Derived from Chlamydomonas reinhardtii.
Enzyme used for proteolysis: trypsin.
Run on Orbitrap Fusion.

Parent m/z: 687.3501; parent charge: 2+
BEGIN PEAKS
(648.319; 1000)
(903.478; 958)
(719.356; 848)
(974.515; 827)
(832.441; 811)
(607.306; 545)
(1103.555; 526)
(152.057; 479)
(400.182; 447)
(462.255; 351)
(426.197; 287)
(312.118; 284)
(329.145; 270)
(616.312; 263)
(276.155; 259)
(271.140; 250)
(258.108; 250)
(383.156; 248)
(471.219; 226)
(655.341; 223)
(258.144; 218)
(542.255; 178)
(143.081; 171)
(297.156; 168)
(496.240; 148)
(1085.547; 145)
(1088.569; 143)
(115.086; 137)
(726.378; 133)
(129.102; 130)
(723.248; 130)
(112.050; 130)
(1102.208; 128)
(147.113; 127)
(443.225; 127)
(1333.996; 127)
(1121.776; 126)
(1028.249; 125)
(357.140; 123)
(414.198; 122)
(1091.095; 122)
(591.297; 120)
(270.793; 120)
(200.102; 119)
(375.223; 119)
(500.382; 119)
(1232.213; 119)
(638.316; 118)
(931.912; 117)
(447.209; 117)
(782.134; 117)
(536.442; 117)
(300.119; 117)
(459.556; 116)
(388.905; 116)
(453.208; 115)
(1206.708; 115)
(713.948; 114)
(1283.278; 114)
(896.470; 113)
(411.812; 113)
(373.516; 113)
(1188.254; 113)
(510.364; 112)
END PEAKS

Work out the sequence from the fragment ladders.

The neutral mass calculated from the precursor m/z 687.3501 and charge 2+ is 1372.686 Da.

The y ions, taken from the C-terminus, build up from water plus a proton (19.018):
y1 147.113: +128.095 = K
y2 276.155: +129.042 = E
y3 375.223: +99.068 = V
y4 462.255: +87.032 = S
y5 591.297: +129.042 = E
y6 648.319: +57.022 = G
y7 719.356: +71.037 = A
y8 832.441: +113.085 = L/I
y9 903.478: +71.037 = A
y10 974.515: +71.037 = A
y11 1103.555: +129.040 = E
Interval from the last y ion to the full peptide (MH+): 270.14 = a gap consistent with N + R

b series, reading in from the N-terminus, initial value a proton (1.007):
b2 143.081: +142.074 = maybe A + A
b3 271.140: +128.059 = Q
b4 400.182: +129.042 = E
b5 471.219: +71.037 = A
b6 542.255: +71.036 = A
b7 655.341: +113.086 = L/I
b8 726.378: +71.037 = A

These steps get as far as [142.074 Da]QEAALAGESVEK, leaving the gaps open. L stands for leucine or isoleucine, which have the same mass.

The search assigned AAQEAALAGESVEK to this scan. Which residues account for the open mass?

AA weighs 142.074, for the gap of 142.074.
Whole peptide: calculated 1372.683 Da, measured 1372.686.

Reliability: secure
Fragment matches:
y6	648.319
y9	903.478
y7	719.356
y10	974.515
y8	832.441
y12-H2O++	607.306
y11	1103.555
b4	400.182
y4	462.255
internal AQE	329.145
y12++	616.312
y2	276.155
b3	271.140
internal QE	258.108
b4-NH3	383.156
b5	471.219
b7	655.341
y2-H2O	258.144
b6	542.255
b2	143.081
y11-H2O	1085.547
a2	115.086
b8	726.378
y1-H2O	129.102
y1	147.113
a5	443.225
y5	591.297
internal AQ	200.102
y3	375.223
b7-NH3	638.316
b5-H2O	453.208